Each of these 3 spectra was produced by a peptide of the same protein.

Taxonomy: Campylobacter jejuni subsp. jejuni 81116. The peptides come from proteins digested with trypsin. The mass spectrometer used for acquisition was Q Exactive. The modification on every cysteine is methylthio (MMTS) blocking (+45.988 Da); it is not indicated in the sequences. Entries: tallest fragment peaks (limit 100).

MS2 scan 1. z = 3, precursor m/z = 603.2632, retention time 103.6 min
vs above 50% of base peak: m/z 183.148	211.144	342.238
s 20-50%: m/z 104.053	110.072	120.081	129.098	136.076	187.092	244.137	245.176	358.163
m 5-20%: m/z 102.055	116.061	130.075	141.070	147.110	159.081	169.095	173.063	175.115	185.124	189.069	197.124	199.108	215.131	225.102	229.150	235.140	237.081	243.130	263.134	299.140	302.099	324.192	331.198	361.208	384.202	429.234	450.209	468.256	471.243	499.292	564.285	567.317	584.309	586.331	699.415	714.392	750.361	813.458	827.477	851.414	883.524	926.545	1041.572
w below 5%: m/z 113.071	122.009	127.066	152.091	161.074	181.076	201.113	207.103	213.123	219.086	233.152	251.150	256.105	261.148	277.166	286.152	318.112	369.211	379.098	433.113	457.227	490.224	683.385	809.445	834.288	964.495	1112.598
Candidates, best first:
#1 MGEDCNADVLFVHSPK | confident
Assigned peaks: y3 (331.198), y4 (468.256), y6 (714.392), y7 (827.477), y8 (926.545), y9 (1041.572), b2 (189.069), b3 (318.112), a2 (161.074), Imm-E (102.055), Imm-M (104.053), Imm-H (110.072), Imm-F (120.081)

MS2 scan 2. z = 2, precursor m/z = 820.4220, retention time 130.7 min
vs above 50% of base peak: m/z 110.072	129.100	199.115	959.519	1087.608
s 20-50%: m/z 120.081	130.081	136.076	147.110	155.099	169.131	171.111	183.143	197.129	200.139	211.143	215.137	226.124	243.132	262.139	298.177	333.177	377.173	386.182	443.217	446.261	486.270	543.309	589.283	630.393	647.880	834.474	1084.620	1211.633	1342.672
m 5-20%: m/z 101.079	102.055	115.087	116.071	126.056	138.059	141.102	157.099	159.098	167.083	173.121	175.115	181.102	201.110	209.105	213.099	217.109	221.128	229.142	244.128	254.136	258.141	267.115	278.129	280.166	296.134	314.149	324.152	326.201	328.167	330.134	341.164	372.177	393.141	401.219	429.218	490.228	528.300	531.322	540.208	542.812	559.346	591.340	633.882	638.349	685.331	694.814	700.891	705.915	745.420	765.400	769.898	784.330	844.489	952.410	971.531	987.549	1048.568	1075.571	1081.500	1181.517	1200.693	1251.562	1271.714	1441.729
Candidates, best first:
#1 TPVMYNDFIIIADK | confident
Assigned peaks: y1 (147.110), y2 (262.139), y3 (333.177), y4 (446.261), y5 (559.346), y9 (1048.568), y10 (1211.633), y11 (1342.672), y12 (1441.729), y13++ (769.898), b3 (298.177), b4 (429.218), b9 (1081.500), y2-H2O (244.128), b3-H2O (280.166), a2 (171.111), a4 (401.219), int(PVM) (328.167), int(YND) (393.141), int(NDFI) (490.228), int(YNDF) (540.208), Imm-F (120.081), Imm-Y (136.076)

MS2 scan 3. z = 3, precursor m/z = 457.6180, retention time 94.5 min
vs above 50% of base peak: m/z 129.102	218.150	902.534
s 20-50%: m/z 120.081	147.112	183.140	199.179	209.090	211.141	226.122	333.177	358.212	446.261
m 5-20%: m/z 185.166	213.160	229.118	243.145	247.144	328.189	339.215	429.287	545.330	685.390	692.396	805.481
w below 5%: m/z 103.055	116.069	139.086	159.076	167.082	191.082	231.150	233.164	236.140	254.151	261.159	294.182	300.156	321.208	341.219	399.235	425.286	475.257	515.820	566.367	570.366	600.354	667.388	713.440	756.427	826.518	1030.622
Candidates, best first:
#1 LLNKPLFVIDAK | confident
Assigned peaks: y1 (147.112), y2 (218.150), y3 (333.177), y4 (446.261), y5 (545.330), y6 (692.396), y7 (805.481), y8 (902.534), y9 (1030.622), y9++ (515.820), b3 (341.219), b5 (566.367), b7 (826.518), y1-H2O (129.102), a2 (199.179), int(VI-CO) (185.166), int(VI) (213.160), int(ID) (229.118), int(LF-CO) (233.164), int(NK) (243.145), int(FV) (247.144), int(LF) (261.159), int(IDA) (300.156), int(VID) (328.189), int(PLF) (358.212), int(FVID) (475.257), int(PLFVI) (570.366), int(PLFVID) (685.390), Imm-F (120.081)

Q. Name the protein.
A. Tungstate-binding protein TupA (tupA, Q0P885).

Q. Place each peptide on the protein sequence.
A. MGEDCNADVLFVHSPK (62-77), TPVMYNDFIIIADK (92-105), LLNKPLFVIDAK (254-265).

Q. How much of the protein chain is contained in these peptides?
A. 42 out of 269 residues (16%).